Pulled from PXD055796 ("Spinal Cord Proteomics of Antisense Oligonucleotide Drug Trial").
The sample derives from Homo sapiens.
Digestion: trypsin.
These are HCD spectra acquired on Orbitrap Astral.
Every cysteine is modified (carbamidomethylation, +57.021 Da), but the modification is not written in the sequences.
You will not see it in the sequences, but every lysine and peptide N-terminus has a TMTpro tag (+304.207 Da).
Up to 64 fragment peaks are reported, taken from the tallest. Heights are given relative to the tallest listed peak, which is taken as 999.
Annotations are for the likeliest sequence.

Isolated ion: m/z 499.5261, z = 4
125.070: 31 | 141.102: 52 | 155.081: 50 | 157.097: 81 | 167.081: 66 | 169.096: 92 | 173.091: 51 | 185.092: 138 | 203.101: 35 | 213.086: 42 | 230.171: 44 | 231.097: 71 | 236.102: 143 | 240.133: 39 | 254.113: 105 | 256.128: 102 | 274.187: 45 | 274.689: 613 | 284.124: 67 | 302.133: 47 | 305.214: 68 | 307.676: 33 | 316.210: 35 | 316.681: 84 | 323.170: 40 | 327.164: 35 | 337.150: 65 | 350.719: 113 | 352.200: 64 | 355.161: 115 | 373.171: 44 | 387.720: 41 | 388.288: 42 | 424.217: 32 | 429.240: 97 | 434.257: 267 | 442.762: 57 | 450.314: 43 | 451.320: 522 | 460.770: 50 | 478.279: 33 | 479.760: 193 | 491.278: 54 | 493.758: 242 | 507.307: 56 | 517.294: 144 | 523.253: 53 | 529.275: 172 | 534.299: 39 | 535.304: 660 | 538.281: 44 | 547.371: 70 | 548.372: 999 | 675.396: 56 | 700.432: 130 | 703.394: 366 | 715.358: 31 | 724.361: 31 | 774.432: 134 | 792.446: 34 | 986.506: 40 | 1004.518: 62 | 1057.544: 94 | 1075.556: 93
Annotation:
| m/z | ion |
|---|---|
| 451.320 | y1 |
| 548.372 | y2 |
| 274.689 | y2 2+ |
| 460.770 | y6 2+ |
| 434.257 | b1 |
| 535.304 | b2 |
| 703.394 | b4 |
| 774.432 | b5 |
| 1004.518 | b7 |
| 1075.556 | b8 |
| 316.210 | y3-H2O 2+ |
| 517.294 | b2-H2O |
| 986.506 | b7-H2O |
| 1057.544 | b8-H2O |
| 507.307 | a2 |
| 675.396 | a4 |
| 141.102 | PA-CO internal |
| 155.081 | AT-H2O internal |
| 157.097 | PS-CO internal |
| 167.081 | PS-H2O internal |
| 169.096 | PA internal |
| 173.091 | AT internal |
| 185.092 | PS internal |
| 203.101 | TE-CO internal |
| 213.086 | TE-H2O internal |
| 231.097 | TE internal |
| 240.133 | PAA internal |
| 256.128 | APS internal |
| 284.124 | ATE-H2O internal |
| 302.133 | ATE internal |
| 373.171 | AATE internal |
| 305.214 | intact tag |
Proposed peptides:
1) ETPAATEAPSSTPK | 99%
Mods: only the fixed ones | Chemical formula: C74[13C]14H145N17[15N]4O30 | Theoretical neutral mass: 1994.0817 Da | Backbone bonds with an ion: 8 of 13 | Protein match: Brain acid soluble protein 1 (BASP1, P80723) | Species: Homo sapiens | Precursor neutral mass: 1994.075 Da | Order not fixed by the main ion series: P3-A4, T6-E7, P9-T12